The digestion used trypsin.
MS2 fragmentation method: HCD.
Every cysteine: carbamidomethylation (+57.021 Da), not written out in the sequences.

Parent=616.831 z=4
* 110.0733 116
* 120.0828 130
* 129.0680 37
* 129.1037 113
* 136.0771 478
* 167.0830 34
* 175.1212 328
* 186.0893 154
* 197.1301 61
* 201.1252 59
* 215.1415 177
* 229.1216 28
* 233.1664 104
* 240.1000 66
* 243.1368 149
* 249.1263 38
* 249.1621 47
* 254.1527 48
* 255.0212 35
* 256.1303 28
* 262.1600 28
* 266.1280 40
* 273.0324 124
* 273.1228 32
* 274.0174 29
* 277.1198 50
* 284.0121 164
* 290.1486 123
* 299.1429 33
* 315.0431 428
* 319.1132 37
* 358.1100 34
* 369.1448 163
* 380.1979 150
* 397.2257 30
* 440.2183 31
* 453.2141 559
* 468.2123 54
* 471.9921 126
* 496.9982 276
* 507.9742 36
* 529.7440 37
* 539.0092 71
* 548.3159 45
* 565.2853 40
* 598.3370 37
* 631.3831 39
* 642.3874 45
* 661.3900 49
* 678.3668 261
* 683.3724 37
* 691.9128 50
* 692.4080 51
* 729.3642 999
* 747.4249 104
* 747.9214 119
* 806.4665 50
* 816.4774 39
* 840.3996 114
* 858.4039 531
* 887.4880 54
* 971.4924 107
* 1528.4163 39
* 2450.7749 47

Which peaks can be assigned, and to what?
y(5) = 729.3642; y(3) = 453.2141; y(6) = 858.4039; imm(Y) = 136.0771; y(1) = 175.1212; b(6) = 678.3668; a(2) = 215.1415; internal QG = 186.0893; b(3) = 380.1979; b(2) = 243.1368; imm(F) = 120.0828; y(2) = 290.1486; b(13)^2+ 13C = 747.9214; imm(H) = 110.0733; y(6)-H2O = 840.3996; y(7) = 971.4924; b(13)^2+ = 747.4249; b(7) = 806.4665; internal EF = 277.1198; b(5) = 565.2853; internal HQ = 266.1280; internal EF-CO = 249.1263; b(10)^2+ = 598.3370; y(2)-NH3 = 273.1228

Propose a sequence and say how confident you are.
1. LEHQGIKIEFIGQIELYYDR (0.99)

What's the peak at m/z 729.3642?
The peak at m/z 729.3642 is assigned to y(5), which represents the last 5 residues (LYYDR), charge 1+.

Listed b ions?
b2, b3, b5, b6, b7, b10 and b13.

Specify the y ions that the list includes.
y1, y2, y3, y5, y6 and y7.